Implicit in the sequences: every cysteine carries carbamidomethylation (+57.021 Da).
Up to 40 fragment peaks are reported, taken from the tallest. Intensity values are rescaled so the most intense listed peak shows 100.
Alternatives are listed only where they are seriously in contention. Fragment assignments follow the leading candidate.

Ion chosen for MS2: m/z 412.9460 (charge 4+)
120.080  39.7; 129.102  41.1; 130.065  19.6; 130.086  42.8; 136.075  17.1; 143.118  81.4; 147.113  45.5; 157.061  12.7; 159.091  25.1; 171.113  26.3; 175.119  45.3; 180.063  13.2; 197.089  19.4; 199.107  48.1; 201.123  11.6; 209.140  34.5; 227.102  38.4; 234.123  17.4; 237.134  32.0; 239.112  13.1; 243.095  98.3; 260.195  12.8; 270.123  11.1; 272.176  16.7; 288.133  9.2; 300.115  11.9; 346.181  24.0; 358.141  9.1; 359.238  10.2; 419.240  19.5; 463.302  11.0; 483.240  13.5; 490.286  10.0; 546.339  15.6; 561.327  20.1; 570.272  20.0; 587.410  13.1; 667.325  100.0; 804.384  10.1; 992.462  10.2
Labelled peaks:
175.119 → y1+ +R
346.181 → y3+ +GN
483.240 → y4+ +H
570.272 → y5+ +S
667.325 → y6+ +P
804.384 → y7+ +H
992.462 → y9+ +ST
358.141 → b3+ +MPE
159.091 → W immonium
Peptide call: MPEWLSTHPSHGNR
Estimated probability: 99%
Modifications: none; Formula: C71H105N23O21S; Precursor error: -1.6 ppm; Share of listed intensity explained: 24%; Backbone bonds with an ion: 8 of 13; Protein match: Metalloendopeptidase OMA1, mitochondrial (OMA1, Q96E52); Protein positions: 432-445; Precursor neutral mass: 1647.755 Da; Stretches of unproven order: M1-E3, W4-L5, S6-T7, G12-N13

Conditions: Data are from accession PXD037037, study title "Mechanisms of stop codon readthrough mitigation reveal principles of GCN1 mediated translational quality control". Species in the dataset: Caenorhabditis elegans and Homo sapiens. enzyme=trypsin. Instrument = Q Exactive HF; fragmentation = HCD.